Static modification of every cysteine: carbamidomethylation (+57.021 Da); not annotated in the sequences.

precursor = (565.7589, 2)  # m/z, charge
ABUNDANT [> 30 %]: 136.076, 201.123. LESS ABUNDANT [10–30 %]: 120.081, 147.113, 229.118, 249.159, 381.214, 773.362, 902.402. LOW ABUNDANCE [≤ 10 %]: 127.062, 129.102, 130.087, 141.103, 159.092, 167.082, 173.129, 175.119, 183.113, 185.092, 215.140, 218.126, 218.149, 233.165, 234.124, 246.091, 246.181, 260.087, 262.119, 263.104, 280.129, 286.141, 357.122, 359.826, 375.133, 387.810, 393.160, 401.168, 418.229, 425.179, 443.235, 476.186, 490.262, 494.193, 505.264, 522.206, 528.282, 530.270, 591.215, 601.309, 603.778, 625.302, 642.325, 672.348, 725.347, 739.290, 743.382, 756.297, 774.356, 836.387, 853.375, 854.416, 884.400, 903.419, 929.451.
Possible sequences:
1. DLEMNFYAK 99%
Mods: none | Elemental formula: C51H75N11O16S | Theoretical neutral mass: 1129.5114 Da | Bond coverage: 7 of 8 | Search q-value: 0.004 | Neutral mass: 1129.503 Da | Order not shown by the fragments: D1-L2
Marked peaks:
m/z 201.12: a2
m/z 136.08: imm. Y
m/z 120.08: imm. F
m/z 229.12: b2
m/z 773.36: y6
m/z 902.40: y7
m/z 147.11: y1
m/z 381.21: y3
m/z 218.15: y2
m/z 642.33: y5
m/z 357.12: int. EMN-H2O
m/z 129.10: y1-H2O
m/z 375.13: int. EMN
m/z 393.16: int. MNF
m/z 262.12: int. NF
m/z 130.09: y1-NH3
m/z 528.28: y4
m/z 246.09: int. MN
m/z 884.40: y7-H2O
m/z 425.18: int. NFY
m/z 234.12: int. NF-CO
m/z 625.30: y5-NH3

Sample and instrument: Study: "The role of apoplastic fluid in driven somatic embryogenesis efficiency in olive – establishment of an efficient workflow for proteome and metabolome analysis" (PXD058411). The sample analysed here came from Olea europaea subsp. europaea. Sample conditions: strain: cultivar Galega vulgar, embryogenic line; material: conditioned culture medium (secretome). The digesting enzyme was trypsin. Mass spectrometer: Orbitrap Exploris 240.